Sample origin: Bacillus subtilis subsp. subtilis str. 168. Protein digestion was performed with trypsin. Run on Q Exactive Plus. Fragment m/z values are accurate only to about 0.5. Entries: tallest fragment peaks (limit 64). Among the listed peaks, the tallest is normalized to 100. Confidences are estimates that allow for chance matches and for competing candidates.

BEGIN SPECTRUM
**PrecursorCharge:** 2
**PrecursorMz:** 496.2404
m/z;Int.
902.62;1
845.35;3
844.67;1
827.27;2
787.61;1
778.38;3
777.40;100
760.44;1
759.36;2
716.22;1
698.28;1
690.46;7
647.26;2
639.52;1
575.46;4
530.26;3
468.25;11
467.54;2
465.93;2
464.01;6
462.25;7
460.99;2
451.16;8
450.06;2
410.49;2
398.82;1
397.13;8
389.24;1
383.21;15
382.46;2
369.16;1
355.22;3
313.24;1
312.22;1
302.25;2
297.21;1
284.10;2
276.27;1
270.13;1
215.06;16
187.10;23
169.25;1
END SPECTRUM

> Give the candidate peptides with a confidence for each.
* DVSDIWEK	99%

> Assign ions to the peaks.
y3 462.25, y4 575.46, y5 690.46, y6 777.40, b2 215.06, b5 530.26, b7 845.35, y6-H2O 759.36, b7-H2O 827.27, a2 187.10, y6+i 778.38

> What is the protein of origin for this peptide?
Uncharacterized protein YabN (yabN, P37556), residues 388 to 395.

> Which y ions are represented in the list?
y3, y4, y5 and y6.

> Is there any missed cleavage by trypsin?
Count: 0.